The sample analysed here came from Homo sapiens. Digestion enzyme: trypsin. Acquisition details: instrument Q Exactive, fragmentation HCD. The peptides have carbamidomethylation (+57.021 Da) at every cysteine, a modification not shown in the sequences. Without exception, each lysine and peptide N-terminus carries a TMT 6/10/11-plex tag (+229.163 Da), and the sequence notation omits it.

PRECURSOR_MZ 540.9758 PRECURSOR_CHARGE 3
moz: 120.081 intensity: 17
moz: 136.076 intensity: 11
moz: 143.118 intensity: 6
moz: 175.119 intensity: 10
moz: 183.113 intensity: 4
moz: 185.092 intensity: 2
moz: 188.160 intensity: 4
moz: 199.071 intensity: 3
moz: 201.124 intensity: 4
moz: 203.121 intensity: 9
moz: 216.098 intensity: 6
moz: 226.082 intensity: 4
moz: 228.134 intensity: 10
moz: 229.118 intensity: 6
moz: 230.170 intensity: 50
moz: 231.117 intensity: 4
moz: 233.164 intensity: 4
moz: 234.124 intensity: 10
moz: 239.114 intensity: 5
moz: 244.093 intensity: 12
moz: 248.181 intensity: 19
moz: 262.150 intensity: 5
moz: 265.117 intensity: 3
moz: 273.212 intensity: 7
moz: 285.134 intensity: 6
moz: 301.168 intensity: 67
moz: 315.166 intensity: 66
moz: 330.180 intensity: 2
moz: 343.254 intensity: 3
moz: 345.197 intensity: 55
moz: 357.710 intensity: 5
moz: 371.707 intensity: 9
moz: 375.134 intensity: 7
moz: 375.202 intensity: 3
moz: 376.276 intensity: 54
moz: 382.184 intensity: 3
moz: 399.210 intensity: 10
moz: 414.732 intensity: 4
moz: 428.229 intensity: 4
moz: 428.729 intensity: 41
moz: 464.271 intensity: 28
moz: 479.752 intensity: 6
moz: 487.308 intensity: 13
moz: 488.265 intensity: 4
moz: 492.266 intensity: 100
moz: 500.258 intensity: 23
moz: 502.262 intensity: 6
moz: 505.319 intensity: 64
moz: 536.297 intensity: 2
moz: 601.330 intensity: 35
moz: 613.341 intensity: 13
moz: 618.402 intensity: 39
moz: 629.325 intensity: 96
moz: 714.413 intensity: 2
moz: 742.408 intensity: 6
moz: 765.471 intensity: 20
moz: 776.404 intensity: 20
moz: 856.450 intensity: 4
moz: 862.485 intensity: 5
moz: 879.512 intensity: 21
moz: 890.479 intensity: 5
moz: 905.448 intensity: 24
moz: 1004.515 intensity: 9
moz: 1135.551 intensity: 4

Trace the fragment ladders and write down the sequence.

Given a precursor m/z of 540.9758 and a charge of 3+, the neutral mass equals 1619.906 Da.

y series (read from the C-terminus; start 19.018, water plus a proton):
y1 376.276: +357.258 = K(+229.16)
y2 505.319: +129.043 = E
y3 618.402: +113.083 = L/I
y4 765.471: +147.069 = F
y5 879.512: +114.041 = N
End of the y ladder to MH+: 741.40 = unidentified residues

For the b series, read from the N-terminus and start from a proton (1.007):
b1 345.197: +344.190 = D with the terminal +229.16
b2 492.266: +147.069 = F
b3 629.325: +137.059 = H
b4 742.408: +113.083 = L/I
b5 856.450: +114.042 = N

The peptide matched here is DFHINFLEK; its mass is calculated as 1619.908 Da. Note that the steps do not separate L from I.

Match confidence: high
Interpreted peaks:
F immonium: 120.081
int. IN: 228.134
whole tag: 230.170
int. FH: 285.134
b3(2+): 315.166
b1: 345.197
b4(2+): 371.707
int. INF: 375.202
y1: 376.276
b5(2+): 428.729
a2: 464.271
y2-H2O: 487.308
b2: 492.266
b6(2+): 502.262
y2: 505.319
a3: 601.330
y3: 618.402
b3: 629.325
a4: 714.413
b4: 742.408
y4: 765.471
b5: 856.450
y5-NH3: 862.485
y5: 879.512